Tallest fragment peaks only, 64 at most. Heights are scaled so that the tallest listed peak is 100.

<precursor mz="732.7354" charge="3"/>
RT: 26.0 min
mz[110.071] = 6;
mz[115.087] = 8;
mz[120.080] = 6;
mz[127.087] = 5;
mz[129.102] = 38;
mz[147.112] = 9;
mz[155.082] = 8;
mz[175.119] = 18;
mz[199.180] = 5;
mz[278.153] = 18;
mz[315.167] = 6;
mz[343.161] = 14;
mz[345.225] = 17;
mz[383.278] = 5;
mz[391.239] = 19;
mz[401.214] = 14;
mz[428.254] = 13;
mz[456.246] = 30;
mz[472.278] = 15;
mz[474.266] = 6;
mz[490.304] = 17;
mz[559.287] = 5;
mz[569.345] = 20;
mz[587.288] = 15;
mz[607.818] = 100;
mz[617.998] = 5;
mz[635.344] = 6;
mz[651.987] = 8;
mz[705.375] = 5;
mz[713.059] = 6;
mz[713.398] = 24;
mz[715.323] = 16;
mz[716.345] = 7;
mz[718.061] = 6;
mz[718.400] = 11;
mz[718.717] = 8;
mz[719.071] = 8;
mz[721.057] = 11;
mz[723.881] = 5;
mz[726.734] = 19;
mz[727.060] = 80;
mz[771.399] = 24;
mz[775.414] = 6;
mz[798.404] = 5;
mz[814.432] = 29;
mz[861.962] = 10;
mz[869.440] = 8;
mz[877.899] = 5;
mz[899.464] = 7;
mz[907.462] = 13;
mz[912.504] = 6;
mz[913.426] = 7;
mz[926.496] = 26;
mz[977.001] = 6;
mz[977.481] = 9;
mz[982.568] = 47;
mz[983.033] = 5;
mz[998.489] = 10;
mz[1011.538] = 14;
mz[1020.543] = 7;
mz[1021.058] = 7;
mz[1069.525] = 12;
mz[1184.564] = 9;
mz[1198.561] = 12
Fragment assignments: y1 (175.119), y3 (345.225), y4 (474.266), y7 (771.399), y10²⁺ (607.818), y14²⁺ (814.432), y16²⁺ (907.462), b3 (383.278), b5 (569.345), b9 (982.568), b11²⁺ (635.344), b12²⁺ (713.398), b15²⁺ (861.962), b16²⁺ (926.496), b17²⁺ (983.033), b18²⁺ (1011.538), y17-NH3²⁺ (977.001), a2 (199.180), prec-H2O³⁺ (726.734), prec-NH3³⁺ (727.060)
Candidate sequences: {"LLRADGKIDWTRPAEEIGR": "99%"}
Theoretical neutral mass: 2195.1811 Da
Share of listed intensity explained: 51%
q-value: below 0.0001
Source protein: Methionyl-tRNA formyltransferase (fmt, B2UQR9)
Position in protein: 203-221
Species: Akkermansia muciniphila
Precursor neutral mass: 2195.184 Da
Order taken from the database: L1-R3, A4-D5, G6-D9, W10-T11, P13-E15

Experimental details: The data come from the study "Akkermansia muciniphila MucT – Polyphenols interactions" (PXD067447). Organism(s): Akkermansia muciniphila ATCC BAA-835. Digestion enzyme: trypsin. The instrument was Orbitrap Exploris 480, and the fragmentation method was HCD.